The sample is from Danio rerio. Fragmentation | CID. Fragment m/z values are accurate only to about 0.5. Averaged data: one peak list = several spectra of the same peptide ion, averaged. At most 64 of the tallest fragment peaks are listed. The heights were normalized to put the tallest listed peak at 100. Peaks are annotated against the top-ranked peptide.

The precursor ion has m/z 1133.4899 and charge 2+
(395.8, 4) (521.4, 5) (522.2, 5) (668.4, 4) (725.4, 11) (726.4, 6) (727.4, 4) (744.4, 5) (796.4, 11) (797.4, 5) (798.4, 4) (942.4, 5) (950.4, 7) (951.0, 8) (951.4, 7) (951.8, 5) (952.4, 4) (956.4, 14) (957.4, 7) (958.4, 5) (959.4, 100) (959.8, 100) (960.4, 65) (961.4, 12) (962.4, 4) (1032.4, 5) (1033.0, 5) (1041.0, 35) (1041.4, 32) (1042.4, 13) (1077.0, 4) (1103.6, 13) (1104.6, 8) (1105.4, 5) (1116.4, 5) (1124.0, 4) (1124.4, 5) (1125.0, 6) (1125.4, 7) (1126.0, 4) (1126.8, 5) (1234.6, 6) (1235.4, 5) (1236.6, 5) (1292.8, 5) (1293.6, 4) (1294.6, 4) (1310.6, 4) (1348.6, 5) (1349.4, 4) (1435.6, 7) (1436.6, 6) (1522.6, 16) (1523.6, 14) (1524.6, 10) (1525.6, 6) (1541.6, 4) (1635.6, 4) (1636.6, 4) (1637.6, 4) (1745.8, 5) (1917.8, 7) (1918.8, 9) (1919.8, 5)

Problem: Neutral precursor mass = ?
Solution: 2264.965 Da [(m/z − 1.00728) × 2].

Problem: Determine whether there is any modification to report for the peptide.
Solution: Yes, the peptide has carbamidomethylation on C13.

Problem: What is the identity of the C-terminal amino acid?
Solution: K = lysine.

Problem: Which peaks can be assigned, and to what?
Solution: y5 521.4 | y6 668.4 | y7 725.4 | b7 744.4 | y8 796.4 | y8 iso1 797.4 | y9 956.4 | y9 iso1 957.4 | y18++ 959.4 | b10 1032.4 | y19++ 1041.0 | y10 1103.6 | y10 iso1 1104.6 | y11 1234.6 | y11 iso1 1235.4 | b12 1310.6 | y12 1348.6 | y12 iso1 1349.4 | y13 1435.6 | y13 iso1 1436.6 | y14 1522.6 | y14 iso1 1523.6 | b14 1541.6 | y15 1635.6 | y15 iso1 1636.6 | y18 1917.8 | y18 iso1 1918.8

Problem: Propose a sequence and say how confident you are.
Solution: NAYPGQISSNMFC(+57.02)AGFMEGGK
Certainty: confident